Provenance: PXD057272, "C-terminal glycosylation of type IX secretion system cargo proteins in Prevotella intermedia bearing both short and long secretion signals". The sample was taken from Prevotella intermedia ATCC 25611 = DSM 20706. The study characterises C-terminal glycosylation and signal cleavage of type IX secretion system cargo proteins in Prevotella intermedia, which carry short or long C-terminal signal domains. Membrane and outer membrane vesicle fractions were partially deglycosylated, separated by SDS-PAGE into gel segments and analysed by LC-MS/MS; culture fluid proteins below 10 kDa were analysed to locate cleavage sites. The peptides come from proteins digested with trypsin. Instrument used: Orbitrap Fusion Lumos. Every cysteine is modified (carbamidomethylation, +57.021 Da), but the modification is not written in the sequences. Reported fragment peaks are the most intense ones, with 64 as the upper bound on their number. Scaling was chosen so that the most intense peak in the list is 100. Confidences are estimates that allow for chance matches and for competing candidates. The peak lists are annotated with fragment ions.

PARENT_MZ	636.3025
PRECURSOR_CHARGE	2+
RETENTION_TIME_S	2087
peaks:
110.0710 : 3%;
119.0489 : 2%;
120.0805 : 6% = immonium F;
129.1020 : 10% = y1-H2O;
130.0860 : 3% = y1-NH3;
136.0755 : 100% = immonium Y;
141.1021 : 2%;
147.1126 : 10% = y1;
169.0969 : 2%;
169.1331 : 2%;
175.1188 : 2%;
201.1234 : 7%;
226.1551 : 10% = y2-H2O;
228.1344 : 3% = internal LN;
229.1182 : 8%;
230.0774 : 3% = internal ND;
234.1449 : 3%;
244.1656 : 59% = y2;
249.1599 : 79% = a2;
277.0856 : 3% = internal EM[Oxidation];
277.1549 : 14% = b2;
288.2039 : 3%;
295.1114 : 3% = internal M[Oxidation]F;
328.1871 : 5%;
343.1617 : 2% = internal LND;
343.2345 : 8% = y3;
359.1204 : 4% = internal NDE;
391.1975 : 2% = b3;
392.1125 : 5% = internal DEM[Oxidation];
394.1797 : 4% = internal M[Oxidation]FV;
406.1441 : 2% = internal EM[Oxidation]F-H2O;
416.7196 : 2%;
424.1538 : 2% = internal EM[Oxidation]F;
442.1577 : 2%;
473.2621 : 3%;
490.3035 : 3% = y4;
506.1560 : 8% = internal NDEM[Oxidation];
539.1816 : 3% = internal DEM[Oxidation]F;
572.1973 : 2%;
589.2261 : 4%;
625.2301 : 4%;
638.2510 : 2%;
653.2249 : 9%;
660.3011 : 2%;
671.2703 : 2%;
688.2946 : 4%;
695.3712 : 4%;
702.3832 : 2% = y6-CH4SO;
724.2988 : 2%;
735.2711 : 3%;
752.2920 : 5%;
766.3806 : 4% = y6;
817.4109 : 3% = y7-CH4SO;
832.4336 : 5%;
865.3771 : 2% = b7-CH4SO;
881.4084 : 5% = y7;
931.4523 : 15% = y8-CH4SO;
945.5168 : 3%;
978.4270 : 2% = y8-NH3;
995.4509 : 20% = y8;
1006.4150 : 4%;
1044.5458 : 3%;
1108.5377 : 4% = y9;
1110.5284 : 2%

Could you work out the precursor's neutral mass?
Result 1270.590 Da; calc: (m/z − 1.00728) × 2.

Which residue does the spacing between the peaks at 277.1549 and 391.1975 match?
gap=114.0426; residue=asparagine (N); residue mass=114.0429

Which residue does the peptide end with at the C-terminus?
Residue: lysine (K).

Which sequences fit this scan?
YLNDEM[Oxidation]FVPK (confidence 99%)
Apparently also in the isolation window: DIVLHNVTFSK [z=2] - 229.1182 b2 | 234.1449 y2 | 328.1871 b3 | 695.3712 y6 | 832.4336 y7 | 945.5168 y8